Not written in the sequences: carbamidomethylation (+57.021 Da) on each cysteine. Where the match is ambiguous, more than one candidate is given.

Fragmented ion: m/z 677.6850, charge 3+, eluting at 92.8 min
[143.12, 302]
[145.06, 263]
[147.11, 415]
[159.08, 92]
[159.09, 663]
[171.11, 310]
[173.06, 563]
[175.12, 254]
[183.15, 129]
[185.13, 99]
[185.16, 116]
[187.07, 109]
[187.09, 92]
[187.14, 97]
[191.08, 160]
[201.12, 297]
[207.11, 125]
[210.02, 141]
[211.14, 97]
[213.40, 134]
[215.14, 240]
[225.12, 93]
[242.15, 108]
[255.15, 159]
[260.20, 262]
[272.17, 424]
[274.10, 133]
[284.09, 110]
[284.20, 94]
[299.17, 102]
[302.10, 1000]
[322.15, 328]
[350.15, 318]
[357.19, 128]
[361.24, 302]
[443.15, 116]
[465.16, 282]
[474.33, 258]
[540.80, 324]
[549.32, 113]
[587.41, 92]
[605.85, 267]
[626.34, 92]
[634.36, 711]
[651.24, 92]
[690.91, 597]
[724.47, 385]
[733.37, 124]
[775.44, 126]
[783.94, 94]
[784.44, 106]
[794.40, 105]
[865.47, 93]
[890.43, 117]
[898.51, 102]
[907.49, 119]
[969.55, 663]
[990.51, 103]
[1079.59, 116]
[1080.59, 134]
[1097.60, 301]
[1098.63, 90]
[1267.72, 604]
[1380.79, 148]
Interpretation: DGEYWLGLQNMHLLTLK (high, 99%)
Mods: none
Chemical formula: C93H143N23O26S
Theoretical neutral mass: 2030.0295 Da
Explained intensity: 77%
From protein: Microfibril-associated glycoprotein 4 (MFAP4, P55083)
Protein positions: 107-123
Species: Homo sapiens
Stretches of unproven order: D1-G2, N10-M11
Annotated peaks: 147.11 = y1 | 260.20 = y2 | 361.24 = y3 | 474.33 = y4 | 587.41 = y5 | 724.47 = y6 | 969.55 = y8 | 1097.60 = y9 | 549.32 = y9++ | 605.85 = y10++ | 1267.72 = y11 | 634.36 = y11++ | 1380.79 = y12 | 690.91 = y12++ | 783.94 = y13++ | 865.47 = y14++ | 173.06 = b2 | 302.10 = b3 | 465.16 = b4 | 651.24 = b5 | 1079.59 = y9-H2O | 1080.59 = y9-NH3 | 540.80 = y9-NH3++ | 775.44 = y13-NH3++ | 284.09 = b3-H2O | 145.06 = a2 | 274.10 = a3 | 143.12 = int LG-CO | 171.11 = int LG | 187.07 = int GE | 187.14 = int LT-CO | 215.14 = int LT | 242.15 = int LQ | 284.20 = int LGL | 299.17 = int GLQ | 322.15 = int YW-CO | 350.15 = int YW | 357.19 = int WLG | 159.09 = imm W | 784.44 = y13++ isotope

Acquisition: This sample is of Homo sapiens origin. Sample details: material: lung tissue; clinical group: lung adenocarcinoma tumor; method: nanoLC-MS/MS, Q Exactive Plus, data-dependent, label-free. Fragment ions were generated by HCD.